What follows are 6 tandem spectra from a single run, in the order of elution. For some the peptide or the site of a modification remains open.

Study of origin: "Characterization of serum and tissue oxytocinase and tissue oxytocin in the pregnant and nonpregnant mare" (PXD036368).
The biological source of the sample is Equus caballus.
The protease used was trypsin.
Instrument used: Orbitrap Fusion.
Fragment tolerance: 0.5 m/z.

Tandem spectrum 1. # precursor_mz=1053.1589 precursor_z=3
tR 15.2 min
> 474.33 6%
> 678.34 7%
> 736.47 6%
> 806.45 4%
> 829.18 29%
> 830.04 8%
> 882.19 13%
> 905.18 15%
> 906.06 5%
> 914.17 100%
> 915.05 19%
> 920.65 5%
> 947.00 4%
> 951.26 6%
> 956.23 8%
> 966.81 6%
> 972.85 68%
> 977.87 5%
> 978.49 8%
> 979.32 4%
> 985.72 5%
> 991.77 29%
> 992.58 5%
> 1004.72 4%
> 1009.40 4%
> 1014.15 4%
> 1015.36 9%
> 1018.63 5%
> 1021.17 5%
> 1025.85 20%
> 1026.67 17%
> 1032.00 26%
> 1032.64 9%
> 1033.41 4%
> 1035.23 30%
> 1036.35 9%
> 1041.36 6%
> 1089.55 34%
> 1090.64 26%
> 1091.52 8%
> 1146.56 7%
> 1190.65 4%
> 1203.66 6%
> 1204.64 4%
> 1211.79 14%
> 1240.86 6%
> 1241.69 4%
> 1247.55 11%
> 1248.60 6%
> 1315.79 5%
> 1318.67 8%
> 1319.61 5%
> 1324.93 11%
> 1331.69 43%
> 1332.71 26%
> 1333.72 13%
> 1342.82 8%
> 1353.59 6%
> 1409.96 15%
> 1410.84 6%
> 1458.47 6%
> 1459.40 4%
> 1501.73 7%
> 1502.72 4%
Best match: GGAGPP[+15.9949]GPEGGKGPAGAP[+15.9949]GPP[+15.9949]GAAGTP[+15.9949]GLQGM[+15.9949]P[+15.9949]GER
Posterior probability: 0.55
Close rivals: GGAGPPGP[+15.9949]EGGKGPAGAP[+15.9949]GPP[+15.9949]GAAGTP[+15.9949]GLQGM[+15.9949]P[+15.9949]GER [0.10]
Neutral mass: 3156.455 Da
Assignments, assuming the first:
> 474.33 6% = y4
> 678.34 7% = y6
> 736.47 6% = b9
> 806.45 4% = y7
> 829.18 29% = y17^2
> 830.04 8% = unknown
> 882.19 13% = unknown
> 905.18 15% = y19-H2O^2
> 906.06 5% = unknown
> 914.17 100% = y19^2
> 915.05 19% = unknown
> 920.65 5% = b23^2
> 947.00 4% = b24-H2O^2
> 951.26 6% = unknown
> 956.23 8% = unknown
> 966.81 6% = unknown
> 972.85 68% = y32^3
> 977.87 5% = y21^2
> 978.49 8% = b12
> 979.32 4% = b12+i
> 985.72 5% = unknown
> 991.77 29% = y33^3
> 992.58 5% = unknown
> 1004.72 4% = unknown
> 1009.40 4% = unknown
> 1014.15 4% = unknown
> 1015.36 9% = y34^3
> 1018.63 5% = unknown
> 1021.17 5% = unknown
> 1025.85 20% = unknown
> 1026.67 17% = unknown
> 1032.00 26% = unknown
> 1032.64 9% = unknown
> 1033.41 4% = unknown
> 1035.23 30% = b26^2
> 1036.35 9% = unknown
> 1041.36 6% = unknown
> 1089.55 34% = y10
> 1090.64 26% = unknown
> 1091.52 8% = unknown
> 1146.56 7% = unknown
> 1190.65 4% = y11
> 1203.66 6% = b15
> 1204.64 4% = b15+i
> 1211.79 14% = y27^2
> 1240.86 6% = unknown
> 1241.69 4% = unknown
> 1247.55 11% = y12
> 1248.60 6% = y12+i
> 1315.79 5% = unknown
> 1318.67 8% = y13
> 1319.61 5% = y13+i
> 1324.93 11% = y29^2
> 1331.69 43% = b17
> 1332.71 26% = b17+i
> 1333.72 13% = unknown
> 1342.82 8% = b32^2
> 1353.59 6% = unknown
> 1409.96 15% = y31^2
> 1410.84 6% = unknown
> 1458.47 6% = unknown
> 1459.40 4% = unknown
> 1501.73 7% = b19
> 1502.72 4% = b19+i

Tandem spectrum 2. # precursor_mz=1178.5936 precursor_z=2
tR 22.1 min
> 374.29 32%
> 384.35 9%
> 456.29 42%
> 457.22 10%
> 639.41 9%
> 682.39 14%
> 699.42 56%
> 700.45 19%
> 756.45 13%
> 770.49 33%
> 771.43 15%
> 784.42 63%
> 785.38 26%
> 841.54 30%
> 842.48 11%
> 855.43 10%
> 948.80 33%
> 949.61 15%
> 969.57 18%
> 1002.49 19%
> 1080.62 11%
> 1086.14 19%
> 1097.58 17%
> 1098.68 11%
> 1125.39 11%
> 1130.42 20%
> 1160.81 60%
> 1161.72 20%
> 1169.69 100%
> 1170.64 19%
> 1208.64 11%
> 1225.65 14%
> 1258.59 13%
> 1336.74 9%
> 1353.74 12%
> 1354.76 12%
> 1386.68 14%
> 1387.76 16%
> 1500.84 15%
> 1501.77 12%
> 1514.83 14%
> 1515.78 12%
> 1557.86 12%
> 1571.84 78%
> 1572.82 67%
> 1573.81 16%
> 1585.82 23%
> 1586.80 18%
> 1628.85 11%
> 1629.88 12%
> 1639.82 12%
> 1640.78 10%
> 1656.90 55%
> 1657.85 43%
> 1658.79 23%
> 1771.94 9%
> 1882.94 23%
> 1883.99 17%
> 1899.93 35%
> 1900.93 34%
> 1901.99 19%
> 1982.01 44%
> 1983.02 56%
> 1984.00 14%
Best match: ALRDQAEAFQQQQAAPVEGAAR at M+1
Posterior probability: 0.99
Close rivals: none close
Protein match: Spectrin alpha, erythrocytic 1 (SPTA1, F6ZK25)
Neutral mass: 2355.173 Da (M+1 peak)
Assignments:
> 374.29 32% = y4
> 384.35 9% = unknown
> 456.29 42% = b4
> 457.22 10% = b4+i
> 639.41 9% = unknown
> 682.39 14% = y7-NH3
> 699.42 56% = y7
> 700.45 19% = y7+i
> 756.45 13% = a7
> 770.49 33% = y8
> 771.43 15% = y8+i
> 784.42 63% = b7
> 785.38 26% = b7+i
> 841.54 30% = y9
> 842.48 11% = y9+i
> 855.43 10% = b8
> 948.80 33% = unknown
> 949.61 15% = unknown
> 969.57 18% = y10
> 1002.49 19% = b9
> 1080.62 11% = y11-NH3
> 1086.14 19% = y20^2
> 1097.58 17% = y11
> 1098.68 11% = y11+i
> 1125.39 11% = unknown
> 1130.42 20% = unknown
> 1160.81 60% = unknown
> 1161.72 20% = unknown
> 1169.69 100% = unknown
> 1170.64 19% = unknown
> 1208.64 11% = y12-NH3
> 1225.65 14% = y12
> 1258.59 13% = b11
> 1336.74 9% = y13-NH3
> 1353.74 12% = y13
> 1354.76 12% = y13+i
> 1386.68 14% = b12
> 1387.76 16% = unknown
> 1500.84 15% = y14
> 1501.77 12% = y14+i
> 1514.83 14% = b13
> 1515.78 12% = b13+i
> 1557.86 12% = a14
> 1571.84 78% = y15
> 1572.82 67% = y15+i
> 1573.81 16% = unknown
> 1585.82 23% = b14
> 1586.80 18% = b14+i
> 1628.85 11% = a15
> 1629.88 12% = unknown
> 1639.82 12% = b15-NH3
> 1640.78 10% = b15-NH3+i
> 1656.90 55% = b15
> 1657.85 43% = b15+i
> 1658.79 23% = unknown
> 1771.94 9% = y17
> 1882.94 23% = y18-NH3
> 1883.99 17% = y18-NH3+i
> 1899.93 35% = y18
> 1900.93 34% = y18+i
> 1901.99 19% = unknown
> 1982.01 44% = b18
> 1983.02 56% = b18+i
> 1984.00 14% = unknown

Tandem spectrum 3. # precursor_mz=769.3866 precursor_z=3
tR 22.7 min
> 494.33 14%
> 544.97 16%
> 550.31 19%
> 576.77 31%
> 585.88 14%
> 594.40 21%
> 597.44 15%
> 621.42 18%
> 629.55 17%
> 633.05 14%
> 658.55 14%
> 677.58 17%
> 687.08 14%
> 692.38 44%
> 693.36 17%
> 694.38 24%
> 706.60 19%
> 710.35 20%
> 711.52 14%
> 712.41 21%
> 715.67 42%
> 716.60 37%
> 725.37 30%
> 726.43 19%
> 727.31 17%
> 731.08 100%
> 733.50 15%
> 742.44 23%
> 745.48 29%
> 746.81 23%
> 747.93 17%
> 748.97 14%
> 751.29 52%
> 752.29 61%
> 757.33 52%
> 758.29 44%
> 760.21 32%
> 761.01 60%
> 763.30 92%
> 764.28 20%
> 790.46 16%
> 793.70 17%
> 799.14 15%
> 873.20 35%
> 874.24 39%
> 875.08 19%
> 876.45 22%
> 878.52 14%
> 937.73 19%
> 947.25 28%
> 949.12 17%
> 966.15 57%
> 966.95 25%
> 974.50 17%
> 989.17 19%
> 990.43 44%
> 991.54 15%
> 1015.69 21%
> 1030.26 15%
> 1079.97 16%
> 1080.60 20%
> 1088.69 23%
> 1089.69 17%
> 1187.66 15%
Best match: DNVNDRFLNVQNLAAAHHEK at M+1
Posterior probability: 0.99
Close rivals: none close
Protein match: Spectrin alpha, erythrocytic 1 (SPTA1, F6ZK25)
Neutral mass: 2305.138 Da (M+1 peak)
Assignments:
> 494.33 14% = unknown
> 544.97 16% = b9^2
> 550.31 19% = y4
> 576.77 31% = unknown
> 585.88 14% = unknown
> 594.40 21% = b10^2
> 597.44 15% = unknown
> 621.42 18% = y5
> 629.55 17% = unknown
> 633.05 14% = unknown
> 658.55 14% = b11^2
> 677.58 17% = unknown
> 687.08 14% = unknown
> 692.38 44% = y6
> 693.36 17% = y6+i
> 694.38 24% = unknown
> 706.60 19% = unknown
> 710.35 20% = unknown
> 711.52 14% = unknown
> 712.41 21% = unknown
> 715.67 42% = b12^2
> 716.60 37% = unknown
> 725.37 30% = unknown
> 726.43 19% = unknown
> 727.31 17% = unknown
> 731.08 100% = y19^3
> 733.50 15% = unknown
> 742.44 23% = unknown
> 745.48 29% = unknown
> 746.81 23% = unknown
> 747.93 17% = unknown
> 748.97 14% = unknown
> 751.29 52% = unknown
> 752.29 61% = unknown
> 757.33 52% = unknown
> 758.29 44% = unknown
> 760.21 32% = unknown
> 761.01 60% = unknown
> 763.30 92% = unknown
> 764.28 20% = unknown
> 790.46 16% = unknown
> 793.70 17% = unknown
> 799.14 15% = unknown
> 873.20 35% = unknown
> 874.24 39% = y15^2
> 875.08 19% = unknown
> 876.45 22% = y8
> 878.52 14% = b16^2
> 937.73 19% = unknown
> 947.25 28% = b17^2
> 949.12 17% = unknown
> 966.15 57% = unknown
> 966.95 25% = unknown
> 974.50 17% = b8
> 989.17 19% = y17^2
> 990.43 44% = y9
> 991.54 15% = y9+i
> 1015.69 21% = b18^2
> 1030.26 15% = unknown
> 1079.97 16% = b19^2
> 1080.60 20% = unknown
> 1088.69 23% = b9
> 1089.69 17% = b9+i
> 1187.66 15% = b10

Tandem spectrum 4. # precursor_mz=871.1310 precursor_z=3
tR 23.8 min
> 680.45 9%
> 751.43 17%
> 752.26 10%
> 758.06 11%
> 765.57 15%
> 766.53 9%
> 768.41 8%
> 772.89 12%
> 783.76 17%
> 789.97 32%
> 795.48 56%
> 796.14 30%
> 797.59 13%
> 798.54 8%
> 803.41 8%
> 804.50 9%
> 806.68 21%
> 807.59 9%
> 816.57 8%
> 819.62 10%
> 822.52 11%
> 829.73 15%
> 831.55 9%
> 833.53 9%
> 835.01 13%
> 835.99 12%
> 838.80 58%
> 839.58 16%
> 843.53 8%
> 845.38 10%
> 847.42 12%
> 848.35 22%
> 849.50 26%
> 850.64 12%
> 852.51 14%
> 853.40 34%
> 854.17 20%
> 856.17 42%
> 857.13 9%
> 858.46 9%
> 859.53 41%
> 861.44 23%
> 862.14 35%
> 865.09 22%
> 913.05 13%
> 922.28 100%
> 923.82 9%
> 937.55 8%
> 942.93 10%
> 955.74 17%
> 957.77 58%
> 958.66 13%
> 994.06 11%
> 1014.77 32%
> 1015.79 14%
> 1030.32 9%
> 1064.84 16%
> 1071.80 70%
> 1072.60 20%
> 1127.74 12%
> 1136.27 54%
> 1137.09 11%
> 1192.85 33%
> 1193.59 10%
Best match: LLLENNANPNLATTAGHTPLHTAAR at M+1
Posterior probability: 0.90
Close rivals: none close
Protein match: Ankyrin-1 (ANK1, A0A3Q2H0W2)
Neutral mass: 2610.371 Da (M+1 peak)
Assignments:
> 680.45 9% = unknown
> 751.43 17% = unknown
> 752.26 10% = unknown
> 758.06 11% = unknown
> 765.57 15% = y7 or b22^3
> 766.53 9% = unknown
> 768.41 8% = b7
> 772.89 12% = unknown
> 783.76 17% = unknown
> 789.97 32% = unknown
> 795.48 56% = y23^3 or b16-H2O^2
> 796.14 30% = unknown
> 797.59 13% = unknown
> 798.54 8% = unknown
> 803.41 8% = unknown
> 804.50 9% = b16^2
> 806.68 21% = unknown
> 807.59 9% = unknown
> 816.57 8% = y16^2
> 819.62 10% = unknown
> 822.52 11% = unknown
> 829.73 15% = unknown
> 831.55 9% = unknown
> 833.53 9% = unknown
> 835.01 13% = unknown
> 835.99 12% = unknown
> 838.80 58% = unknown
> 839.58 16% = unknown
> 843.53 8% = unknown
> 845.38 10% = unknown
> 847.42 12% = unknown
> 848.35 22% = unknown
> 849.50 26% = unknown
> 850.64 12% = unknown
> 852.51 14% = unknown
> 853.40 34% = unknown
> 854.17 20% = unknown
> 856.17 42% = unknown
> 857.13 9% = unknown
> 858.46 9% = unknown
> 859.53 41% = unknown
> 861.44 23% = unknown
> 862.14 35% = unknown
> 865.09 22% = unknown
> 913.05 13% = unknown
> 922.28 100% = y18^2
> 923.82 9% = b18^2
> 937.55 8% = unknown
> 942.93 10% = unknown
> 955.74 17% = unknown
> 957.77 58% = y19^2
> 958.66 13% = unknown
> 994.06 11% = unknown
> 1014.77 32% = y20^2
> 1015.79 14% = unknown
> 1030.32 9% = unknown
> 1064.84 16% = unknown
> 1071.80 70% = y21^2
> 1072.60 20% = unknown
> 1127.74 12% = unknown
> 1136.27 54% = y22^2
> 1137.09 11% = unknown
> 1192.85 33% = y23^2
> 1193.59 10% = unknown

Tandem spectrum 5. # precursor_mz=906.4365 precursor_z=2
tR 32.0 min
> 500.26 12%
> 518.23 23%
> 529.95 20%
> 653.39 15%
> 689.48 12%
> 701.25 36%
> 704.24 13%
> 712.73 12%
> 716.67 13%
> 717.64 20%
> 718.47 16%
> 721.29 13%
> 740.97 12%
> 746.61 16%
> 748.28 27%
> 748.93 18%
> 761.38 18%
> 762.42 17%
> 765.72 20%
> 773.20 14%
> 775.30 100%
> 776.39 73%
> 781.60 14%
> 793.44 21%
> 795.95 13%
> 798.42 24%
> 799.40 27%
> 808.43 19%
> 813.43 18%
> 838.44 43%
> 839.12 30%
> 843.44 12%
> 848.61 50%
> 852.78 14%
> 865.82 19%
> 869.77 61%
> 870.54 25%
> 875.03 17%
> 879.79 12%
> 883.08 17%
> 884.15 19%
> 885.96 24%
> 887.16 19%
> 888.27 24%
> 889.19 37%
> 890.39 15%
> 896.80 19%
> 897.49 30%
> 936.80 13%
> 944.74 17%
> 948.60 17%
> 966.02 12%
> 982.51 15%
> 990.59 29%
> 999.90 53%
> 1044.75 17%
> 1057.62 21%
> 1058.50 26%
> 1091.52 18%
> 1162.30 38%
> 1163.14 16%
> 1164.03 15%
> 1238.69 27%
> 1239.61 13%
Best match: DAEAWFTTKTEELNR at M+1
Posterior probability: 0.99
Close rivals: none close
Protein match: Keratin, type I cytoskeletal 19 (A0A3Q2L5E0)
Neutral mass: 1810.858 Da (M+1 peak)
Assignments:
> 500.26 12% = unknown
> 518.23 23% = unknown
> 529.95 20% = unknown
> 653.39 15% = unknown
> 689.48 12% = unknown
> 701.25 36% = unknown
> 704.24 13% = unknown
> 712.73 12% = unknown
> 716.67 13% = unknown
> 717.64 20% = unknown
> 718.47 16% = unknown
> 721.29 13% = unknown
> 740.97 12% = unknown
> 746.61 16% = unknown
> 748.28 27% = unknown
> 748.93 18% = unknown
> 761.38 18% = y6
> 762.42 17% = unknown
> 765.72 20% = unknown
> 773.20 14% = unknown
> 775.30 100% = unknown
> 776.39 73% = unknown
> 781.60 14% = unknown
> 793.44 21% = unknown
> 795.95 13% = unknown
> 798.42 24% = unknown
> 799.40 27% = unknown
> 808.43 19% = unknown
> 813.43 18% = unknown
> 838.44 43% = unknown
> 839.12 30% = unknown
> 843.44 12% = unknown
> 848.61 50% = y14^2
> 852.78 14% = unknown
> 865.82 19% = unknown
> 869.77 61% = unknown
> 870.54 25% = unknown
> 875.03 17% = unknown
> 879.79 12% = unknown
> 883.08 17% = unknown
> 884.15 19% = unknown
> 885.96 24% = unknown
> 887.16 19% = unknown
> 888.27 24% = unknown
> 889.19 37% = y7
> 890.39 15% = y7+i
> 896.80 19% = unknown
> 897.49 30% = unknown
> 936.80 13% = unknown
> 944.74 17% = unknown
> 948.60 17% = unknown
> 966.02 12% = unknown
> 982.51 15% = unknown
> 990.59 29% = y8
> 999.90 53% = unknown
> 1044.75 17% = unknown
> 1057.62 21% = unknown
> 1058.50 26% = unknown
> 1091.52 18% = y9
> 1162.30 38% = unknown
> 1163.14 16% = unknown
> 1164.03 15% = unknown
> 1238.69 27% = y10
> 1239.61 13% = y10+i

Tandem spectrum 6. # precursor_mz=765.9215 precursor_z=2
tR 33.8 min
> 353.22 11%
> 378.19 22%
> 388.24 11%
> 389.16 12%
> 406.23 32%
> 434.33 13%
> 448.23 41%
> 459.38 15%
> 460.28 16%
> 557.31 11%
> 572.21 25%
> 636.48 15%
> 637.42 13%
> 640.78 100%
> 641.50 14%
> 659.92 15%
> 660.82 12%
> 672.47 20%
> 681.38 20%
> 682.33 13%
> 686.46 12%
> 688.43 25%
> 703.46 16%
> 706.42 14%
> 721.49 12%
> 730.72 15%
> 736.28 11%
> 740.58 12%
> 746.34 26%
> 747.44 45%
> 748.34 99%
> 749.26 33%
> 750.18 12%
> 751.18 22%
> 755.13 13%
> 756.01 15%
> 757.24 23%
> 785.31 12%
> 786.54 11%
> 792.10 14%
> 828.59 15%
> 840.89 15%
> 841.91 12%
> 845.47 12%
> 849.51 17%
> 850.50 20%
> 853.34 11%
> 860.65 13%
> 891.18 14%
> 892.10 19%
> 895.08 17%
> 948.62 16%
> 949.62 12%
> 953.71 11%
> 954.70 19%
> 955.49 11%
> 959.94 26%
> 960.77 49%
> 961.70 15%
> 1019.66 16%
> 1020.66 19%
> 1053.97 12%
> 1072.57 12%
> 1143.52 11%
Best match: GPQEVAVYVQALQK at M+1
Posterior probability: 0.70
Close rivals: none close
Neutral mass: 1529.828 Da (M+1 peak)
Assignments:
> 353.22 11% = unknown
> 378.19 22% = unknown
> 388.24 11% = y3
> 389.16 12% = unknown
> 406.23 32% = unknown
> 434.33 13% = unknown
> 448.23 41% = unknown
> 459.38 15% = y4
> 460.28 16% = unknown
> 557.31 11% = unknown
> 572.21 25% = unknown
> 636.48 15% = unknown
> 637.42 13% = unknown
> 640.78 100% = unknown
> 641.50 14% = unknown
> 659.92 15% = unknown
> 660.82 12% = unknown
> 672.47 20% = unknown
> 681.38 20% = b7
> 682.33 13% = unknown
> 686.46 12% = y6
> 688.43 25% = y12^2
> 703.46 16% = unknown
> 706.42 14% = unknown
> 721.49 12% = unknown
> 730.72 15% = unknown
> 736.28 11% = unknown
> 740.58 12% = unknown
> 746.34 26% = unknown
> 747.44 45% = unknown
> 748.34 99% = unknown
> 749.26 33% = unknown
> 750.18 12% = unknown
> 751.18 22% = unknown
> 755.13 13% = unknown
> 756.01 15% = unknown
> 757.24 23% = unknown
> 785.31 12% = unknown
> 786.54 11% = unknown
> 792.10 14% = unknown
> 828.59 15% = unknown
> 840.89 15% = unknown
> 841.91 12% = unknown
> 845.47 12% = unknown
> 849.51 17% = y7
> 850.50 20% = unknown
> 853.34 11% = unknown
> 860.65 13% = unknown
> 891.18 14% = unknown
> 892.10 19% = unknown
> 895.08 17% = unknown
> 948.62 16% = y8
> 949.62 12% = y8+i
> 953.71 11% = unknown
> 954.70 19% = unknown
> 955.49 11% = unknown
> 959.94 26% = unknown
> 960.77 49% = unknown
> 961.70 15% = unknown
> 1019.66 16% = y9
> 1020.66 19% = unknown
> 1053.97 12% = unknown
> 1072.57 12% = unknown
> 1143.52 11% = unknown